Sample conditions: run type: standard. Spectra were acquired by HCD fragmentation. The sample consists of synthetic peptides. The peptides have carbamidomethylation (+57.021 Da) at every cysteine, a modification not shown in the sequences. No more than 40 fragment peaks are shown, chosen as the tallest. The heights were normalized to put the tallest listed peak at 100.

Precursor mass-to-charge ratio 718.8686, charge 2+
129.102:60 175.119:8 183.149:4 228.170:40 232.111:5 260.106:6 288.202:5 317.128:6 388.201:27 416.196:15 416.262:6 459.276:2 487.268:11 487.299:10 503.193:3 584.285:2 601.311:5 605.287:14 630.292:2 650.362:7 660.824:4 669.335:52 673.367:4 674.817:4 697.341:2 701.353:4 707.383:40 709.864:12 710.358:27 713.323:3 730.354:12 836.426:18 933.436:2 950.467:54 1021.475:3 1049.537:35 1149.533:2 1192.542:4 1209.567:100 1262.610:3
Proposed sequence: VKCVNEGYAQLR (99%)
Elemental formula: C61H101N19O19S; Calculated monoisotopic mass: 1435.7242 Da; Precursor error: -1.1 ppm; Backbone bonds with an ion: 11 of 11; Measured neutral mass: 1435.723 Da
Peak assignments:
- y1, 175.119
- y2, 288.202
- y3, 416.262
- y4, 487.299
- y5, 650.362
- y6, 707.383
- y7, 836.426
- y8, 950.467
- y9, 1049.537
- y10, 1209.567
- y10++, 605.287
- y11++, 669.335
- b2, 228.170
- b3, 388.201
- b4, 487.268
- b5, 601.311
- b6, 730.354
- b9, 1021.475
- b10, 1149.533
- b11, 1262.610
- y8-NH3, 933.436
- y10-NH3, 1192.542
- y11-NH3++, 660.824
- b5-NH3, 584.285
- b6-NH3, 713.323
- a4, 459.276
- prec-H2O++, 709.864
- prec-NH3++, 710.358
- int. CV-CO, 232.111
- int. CV, 260.106
- int. CVNE, 503.193